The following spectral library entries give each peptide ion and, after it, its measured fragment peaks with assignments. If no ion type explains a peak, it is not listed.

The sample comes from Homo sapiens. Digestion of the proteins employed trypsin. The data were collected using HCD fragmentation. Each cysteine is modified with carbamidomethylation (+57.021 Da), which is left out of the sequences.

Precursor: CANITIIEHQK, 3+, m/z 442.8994
110.071[26] Imm-H
129.102[21] y1-H2O
133.043[46] a1
147.112[9] y1
186.087[19] AN internal
187.143[25] IT-CO internal
200.139[48] NI-CO internal
204.079[65] a2
215.138[17] IT internal
228.133[14] NI internal
232.074[43] b2
249.097[17] EH-H2O internal
257.160[19] y2-H2O
258.144[25] y2-NH3
266.124[25] HQ internal
267.107[21] EH internal
275.170[26] y2
327.681[19] y5²⁺
329.090[9] b3-NH3
346.117[75] b3
380.191[24] IEH internal
395.166[22] EHQ internal
412.229[52] y3
431.206[19] a4
434.747[7] y7²⁺
459.200[39] b4
508.249[11] IEHQ internal
523.260[21] y4-H2O
541.271[55] y4
542.237[34] b5-H2O
560.248[18] b5
654.354[100] y5
655.323[12] b6-H2O
767.438[38] y6
868.485[37] y7
How sure: 99%

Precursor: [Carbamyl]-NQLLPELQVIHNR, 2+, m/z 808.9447
269.087[3] b2-NH3
286.114[43] b2
289.161[2] y2
341.219[2] LQV internal
371.203[4] a3
382.171[5] b3-NH3
399.198[49] b3
426.220[5] y3
512.282[6] b4
539.306[4] y4
553.309[13] y9²⁺
609.849[4] y10²⁺
638.373[3] y5
800.425[3] p-NH3²⁺
879.514[5] y7
1008.553[2] y8
1088.580[3] y9-NH3
1105.609[100] y9
1218.691[15] y10
1331.774[4] y11
How sure: 99%

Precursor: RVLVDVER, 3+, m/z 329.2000
112.087[3] Imm-R-NH3
157.108[5] y1-H2O
158.092[3] y1-NH3
175.119[38] y1
187.108[15] VD-CO internal
202.119[2] y3²⁺
213.159[1] VL internal
215.103[7] VD internal
228.182[15] a2
238.165[1] b2-H2O
239.150[2] b2-NH3
256.177[29] b2
286.151[3] y2-H2O
287.135[6] y2-NH3
304.162[35] y2
341.266[47] a3
351.251[2] b3-H2O
369.261[100] b3
403.230[40] y3
440.334[16] a4
468.330[19] b4
500.248[10] y4-H2O
518.257[74] y4
583.357[23] b5
599.316[2] y5-H2O
617.325[6] y5
How sure: 90%

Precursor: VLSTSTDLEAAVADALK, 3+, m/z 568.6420
102.055[68] Imm-E
129.103[55] y1-H2O
130.087[35] y1-NH3
147.113[69] y1
185.165[88] a2
213.160[41] b2
242.150[10] AAV internal
258.109[32] ADA internal
260.196[31] y2
331.235[27] y3
357.179[24] AVAD internal
446.260[30] y4
517.298[81] y5
616.368[100] y6
687.405[75] y7
704.343[30] b7
758.442[84] y8
887.483[36] y9
946.473[18] b9
How sure: 99%

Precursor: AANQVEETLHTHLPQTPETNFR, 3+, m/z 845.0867
175.119[5] y1
200.140[17] QV-CO internal
226.117[6] PQ internal
228.134[7] QV internal
243.109[26] NQ internal
257.125[14] b3
327.166[5] PQT internal
342.177[5] NQV internal
385.181[30] b4
456.257[7] a5
467.229[5] b5-NH3
484.252[19] b5
536.763[5] y9-NH3²⁺
545.270[56] y9²⁺
657.812[5] b12-NH3²⁺
666.321[16] y5
722.864[24] b13²⁺
763.375[28] y6
789.392[18] y13²⁺
797.727[15] y20³⁺
821.403[6] y21³⁺
839.419[32] p-NH3³⁺
864.426[20] y7
896.451[14] y15²⁺
952.476[5] y16-NH3²⁺
960.978[16] y16²⁺
961.480[31] y16²⁺ isotope
1016.500[14] y17-H2O²⁺
1017.000[24] y17-NH3²⁺
1025.505[99] y17²⁺
1066.527[12] y18-NH3²⁺
1075.043[65] y18²⁺
1089.530[100] y9
1130.555[8] y19-NH3²⁺
1139.068[8] y19²⁺
1202.612[14] y10
1444.718[27] b13
How sure: 99%

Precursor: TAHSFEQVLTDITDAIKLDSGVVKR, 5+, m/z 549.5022
101.071[14] Imm-Q
102.055[17] Imm-E
110.072[14] Imm-H
120.081[63] Imm-F
175.120[12] y1
330.167[10] LTD internal
401.183[13] b7²⁺
501.307[12] y9²⁺
543.980[9] y15³⁺
557.853[9] y10²⁺
577.661[34] y16³⁺
615.355[10] y17³⁺
642.372[13] y12-NH3²⁺
645.400[12] y6
650.884[38] y12²⁺
673.292[12] b6
701.405[100] y13²⁺
757.953[35] y14²⁺
760.441[24] y7
801.350[66] b7
815.464[60] y15²⁺
865.985[34] y16²⁺
866.491[45] y16²⁺ isotope
873.519[11] y8
900.419[52] b8
How sure: 99%